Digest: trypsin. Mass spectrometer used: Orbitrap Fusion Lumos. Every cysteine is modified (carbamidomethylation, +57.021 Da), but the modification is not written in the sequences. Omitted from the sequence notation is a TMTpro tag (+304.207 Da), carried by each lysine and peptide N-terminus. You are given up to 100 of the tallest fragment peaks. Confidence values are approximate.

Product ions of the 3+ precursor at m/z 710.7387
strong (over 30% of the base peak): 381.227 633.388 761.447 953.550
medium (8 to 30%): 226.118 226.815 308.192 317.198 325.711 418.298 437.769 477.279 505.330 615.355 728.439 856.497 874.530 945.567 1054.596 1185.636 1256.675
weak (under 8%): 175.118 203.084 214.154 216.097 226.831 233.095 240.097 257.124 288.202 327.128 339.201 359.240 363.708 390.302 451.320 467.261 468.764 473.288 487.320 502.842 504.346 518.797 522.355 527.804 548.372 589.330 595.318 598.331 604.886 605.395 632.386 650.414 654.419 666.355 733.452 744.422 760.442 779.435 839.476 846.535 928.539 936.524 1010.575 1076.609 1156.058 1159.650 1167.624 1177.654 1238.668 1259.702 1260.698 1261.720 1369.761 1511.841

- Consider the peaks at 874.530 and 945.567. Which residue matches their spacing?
  Measured gap 71.037 versus residue mass 71.037: a match to alanine (A).

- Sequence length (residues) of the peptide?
  Residues: 16.

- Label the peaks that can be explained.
  175.118 (y1) | 288.202 (y2) | 359.240 (y3) | 615.355 (y5) | 728.439 (y6) | 856.497 (y7) | 953.550 (y8) | 477.279 (y8^2+) | 1054.596 (y9) | 527.804 (y9^2+) | 1185.636 (y10) | 1256.675 (y11) | 1369.761 (y12) | 418.298 (b1) | 505.330 (b2) | 633.388 (b3) | 761.447 (b4) | 874.530 (b5) | 945.567 (b6) | 1076.609 (b7) | 1177.654 (b8) | 598.331 (y5-17) | 839.476 (y7-17) | 936.524 (y8-17) | 468.764 (y8-17^2+) | 518.797 (y9-18^2+) | 1167.624 (y10-18) | 1238.668 (y11-18) | 487.320 (b2-18) | 744.422 (b4-17) | 928.539 (b6-17) | 1159.650 (b8-18) | 390.302 (a1) | 605.395 (a3) | 733.452 (a4) | 846.535 (a5) | 203.084 (internal AM) | 216.097 (internal SQ) | 226.118 (internal PQ) | 233.095 (internal MT) | 257.124 (internal QQ) | 339.201 (internal PQL) | 467.261 (internal PQLQ) | 595.318 (internal PQLQQ) | 666.355 (internal PQLQQA)

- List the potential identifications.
  LSQQLAMTPQLQQAIR (prob. 99%)

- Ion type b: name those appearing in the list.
  b1, b2, b3, b4, b5, b6, b7 and b8.

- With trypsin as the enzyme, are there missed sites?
  There are none.

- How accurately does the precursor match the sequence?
  The calculated m/z is 710.7390, so the error is -0.4 ppm.